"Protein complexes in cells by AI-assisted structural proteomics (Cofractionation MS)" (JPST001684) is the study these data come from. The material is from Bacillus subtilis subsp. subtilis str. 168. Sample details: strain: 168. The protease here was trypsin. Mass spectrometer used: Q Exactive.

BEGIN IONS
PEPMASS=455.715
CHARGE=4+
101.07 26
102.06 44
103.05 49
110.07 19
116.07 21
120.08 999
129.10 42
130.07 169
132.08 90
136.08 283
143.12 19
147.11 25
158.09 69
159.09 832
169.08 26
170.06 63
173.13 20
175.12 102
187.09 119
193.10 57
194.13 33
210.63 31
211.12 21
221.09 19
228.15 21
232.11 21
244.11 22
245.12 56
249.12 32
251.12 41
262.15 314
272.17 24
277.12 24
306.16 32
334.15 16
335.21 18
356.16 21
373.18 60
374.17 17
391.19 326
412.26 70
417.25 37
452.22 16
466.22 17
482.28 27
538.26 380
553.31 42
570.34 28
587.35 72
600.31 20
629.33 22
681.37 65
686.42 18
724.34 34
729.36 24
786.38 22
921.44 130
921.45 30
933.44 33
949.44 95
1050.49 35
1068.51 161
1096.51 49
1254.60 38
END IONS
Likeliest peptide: ARKDEEGYFWFESR - 0.99
Elemental formula: C83H114N22O25
From protein: Uncharacterized acyl--CoA ligase YtcI (ytcI, C0SPB0)
Taxon: Bacillus subtilis
Precursor neutral mass: 1818.831 Da
Stretches of unproven order: A1-R2, K3-E5
Peak labels:
y1: 175.12
y2: 262.15
y3: 391.19
y4: 538.26
y5: 724.34
b2: 228.15
b5: 600.31
b6: 729.36
b7: 786.38
b8: 949.44
b9: 1096.51
y1-NH3: 158.09
y2-NH3: 245.12
y3-H2O: 373.18
y3-NH3: 374.17
b2-NH3: 211.12
b8-H2O^2: 466.22
a8: 921.44
a9: 1068.51
int(GY-CO): 193.10
int(GY): 221.09
int(FE-CO): 249.12
int(FE): 277.12
int(FW-CO): 306.16
int(FW): 334.15
imm. E: 102.06
imm. F: 120.08
imm. Y: 136.08
imm. W: 159.09